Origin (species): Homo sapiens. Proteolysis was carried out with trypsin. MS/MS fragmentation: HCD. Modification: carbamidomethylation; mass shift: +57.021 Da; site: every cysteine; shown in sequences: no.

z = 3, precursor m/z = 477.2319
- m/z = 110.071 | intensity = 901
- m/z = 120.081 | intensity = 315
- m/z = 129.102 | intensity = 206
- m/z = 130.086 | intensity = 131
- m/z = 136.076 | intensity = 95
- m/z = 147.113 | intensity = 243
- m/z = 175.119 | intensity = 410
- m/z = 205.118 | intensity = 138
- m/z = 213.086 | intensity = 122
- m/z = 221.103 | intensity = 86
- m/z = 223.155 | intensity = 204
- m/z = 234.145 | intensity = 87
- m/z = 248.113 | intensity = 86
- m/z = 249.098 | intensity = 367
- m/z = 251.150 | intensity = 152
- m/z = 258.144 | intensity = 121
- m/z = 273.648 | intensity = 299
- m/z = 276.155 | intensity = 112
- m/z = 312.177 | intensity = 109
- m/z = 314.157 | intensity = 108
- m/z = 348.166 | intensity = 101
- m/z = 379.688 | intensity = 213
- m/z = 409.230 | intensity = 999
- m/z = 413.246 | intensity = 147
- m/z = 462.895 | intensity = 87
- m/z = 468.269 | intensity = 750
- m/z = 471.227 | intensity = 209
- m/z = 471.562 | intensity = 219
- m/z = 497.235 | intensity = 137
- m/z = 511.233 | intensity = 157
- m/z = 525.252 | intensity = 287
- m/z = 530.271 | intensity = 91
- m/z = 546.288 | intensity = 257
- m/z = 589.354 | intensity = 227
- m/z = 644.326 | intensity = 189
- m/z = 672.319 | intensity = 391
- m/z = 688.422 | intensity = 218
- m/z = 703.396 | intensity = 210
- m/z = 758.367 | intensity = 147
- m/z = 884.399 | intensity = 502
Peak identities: 110.071 = immonium H; 120.081 = immonium F; 175.119 = y1; 205.118 = y3^2; 213.086 = PD internal; 273.648 = y4^2; 312.177 = y2; 314.157 = b3; 379.688 = y6^2; 409.230 = y3; 471.227 = p-H2O^3; 471.562 = p-H2O^3 13C; 511.233 = b10^2; 525.252 = b6; 546.288 = y4; 644.326 = a7; 672.319 = b7; 758.367 = y6; 884.399 = b9
Call: [Carbamyl]-GGRPGGFPDHPHR
Confidence in the match: secure, 99%
Other possibilities: none in contention
PTMs: carbamylation on the N-terminus
Monoisotopic mass: 1428.6759 Da
Error: -1.4 ppm
Intensity explained: 61%
Protein match: Pirin (PIR, O00625)
Neutral mass: 1428.674 Da
Residues the ladder does not order: G1-R3, P4-G6, P8-D9